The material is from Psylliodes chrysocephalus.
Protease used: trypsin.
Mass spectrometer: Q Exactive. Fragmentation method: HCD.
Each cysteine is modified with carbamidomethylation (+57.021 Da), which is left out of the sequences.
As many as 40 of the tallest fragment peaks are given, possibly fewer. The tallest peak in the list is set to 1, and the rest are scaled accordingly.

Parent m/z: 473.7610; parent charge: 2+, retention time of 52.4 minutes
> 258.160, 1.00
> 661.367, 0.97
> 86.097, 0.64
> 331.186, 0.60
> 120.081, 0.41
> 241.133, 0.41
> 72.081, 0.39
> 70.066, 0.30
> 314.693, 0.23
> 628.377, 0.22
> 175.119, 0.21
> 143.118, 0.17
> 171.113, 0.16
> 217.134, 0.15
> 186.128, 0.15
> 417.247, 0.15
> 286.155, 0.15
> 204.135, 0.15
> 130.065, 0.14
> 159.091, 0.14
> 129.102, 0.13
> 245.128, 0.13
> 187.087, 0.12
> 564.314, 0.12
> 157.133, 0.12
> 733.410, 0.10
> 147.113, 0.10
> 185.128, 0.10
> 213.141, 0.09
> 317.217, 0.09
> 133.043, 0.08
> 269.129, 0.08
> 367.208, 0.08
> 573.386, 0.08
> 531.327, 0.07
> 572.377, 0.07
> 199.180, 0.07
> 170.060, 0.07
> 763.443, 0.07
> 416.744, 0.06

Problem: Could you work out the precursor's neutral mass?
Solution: A neutral mass of 945.507 Da follows from (m/z − 1.00728) × 2.

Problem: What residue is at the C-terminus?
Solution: Arginine (R)

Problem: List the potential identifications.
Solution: WVPFLER, 95%

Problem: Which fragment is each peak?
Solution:
* 175.119 = y_1
* 417.247 = y_3
* 564.314 = y_4
* 661.367 = y_5
* 331.186 = y_5^2+
* 286.155 = b_2
* 258.160 = a_2
* 217.134 = int. PF-28
* 245.128 = int. PF
* 70.066 = imm. P
* 72.081 = imm. V
* 86.097 = imm. L/I
* 120.081 = imm. F
* 159.091 = imm. W

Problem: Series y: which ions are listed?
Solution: y1, y3, y4 and y5.